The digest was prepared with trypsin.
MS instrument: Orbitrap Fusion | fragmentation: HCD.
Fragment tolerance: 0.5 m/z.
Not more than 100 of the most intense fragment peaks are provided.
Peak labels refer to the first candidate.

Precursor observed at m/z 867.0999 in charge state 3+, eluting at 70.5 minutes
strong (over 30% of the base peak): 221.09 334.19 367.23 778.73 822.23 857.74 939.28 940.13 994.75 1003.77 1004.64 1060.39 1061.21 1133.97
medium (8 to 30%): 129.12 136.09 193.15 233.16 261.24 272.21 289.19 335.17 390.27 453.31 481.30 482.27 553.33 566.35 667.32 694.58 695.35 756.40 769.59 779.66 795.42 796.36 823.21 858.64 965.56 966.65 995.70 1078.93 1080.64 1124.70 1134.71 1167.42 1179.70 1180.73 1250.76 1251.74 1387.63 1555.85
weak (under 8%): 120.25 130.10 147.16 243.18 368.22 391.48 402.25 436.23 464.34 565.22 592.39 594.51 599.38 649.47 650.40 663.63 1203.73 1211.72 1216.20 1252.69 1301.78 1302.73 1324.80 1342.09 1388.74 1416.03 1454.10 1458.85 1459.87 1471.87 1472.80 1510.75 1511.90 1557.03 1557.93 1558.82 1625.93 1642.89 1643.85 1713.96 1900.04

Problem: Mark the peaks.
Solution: {"147.16": "y1", "367.23": "y3", "482.27": "y4", "553.33": "y5", "667.32": "y6", "795.42": "y7", "965.56": "y9", "1080.64": "y10", "1179.70": "y11", "1250.76": "y12", "1387.63": "y13", "694.58": "y13 2+", "1458.85": "y14", "1555.85": "y15", "778.73": "y15 2+", "1642.89": "y16", "822.23": "y16 2+", "1713.96": "y17", "857.74": "y17 2+", "939.28": "y18 2+", "1003.77": "y19 2+", "1060.39": "y20 2+", "1133.97": "y21 2+", "756.40": "y21 3+", "221.09": "b2", "334.19": "b3", "481.30": "b4", "594.51": "b5", "129.12": "y1-H2O", "649.47": "y6-H2O", "769.59": "y15-H2O 2+", "994.75": "y19-H2O 2+", "1124.70": "y21-H2O 2+", "193.15": "a2", "453.31": "a4", "120.25": "imm. F", "136.09": "imm. Y", "368.22": "y3 iso1", "796.36": "y7 iso1", "966.65": "y9 iso1", "1180.73": "y11 iso1", "1251.74": "y12 iso1", "1388.74": "y13 iso1", "1459.87": "y14 iso1", "1557.03": "y15 iso1", "1643.85": "y16 iso1"}

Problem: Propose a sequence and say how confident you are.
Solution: GYIFLEYASPAHAVDAVKNADGYK
Estimated confidence: 99%

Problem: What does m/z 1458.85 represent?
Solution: The signal at m/z 1458.85 corresponds to y14, namely the last 14 residues (AHAVDAVKNADGYK), charge 1+.

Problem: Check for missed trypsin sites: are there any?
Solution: The count is 1, after K18.

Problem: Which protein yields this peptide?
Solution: Eukaryotic translation initiation factor 3 subunit B (EIF3B, P55884), residues 231 to 254.

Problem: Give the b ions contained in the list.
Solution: b2, b3, b4 and b5.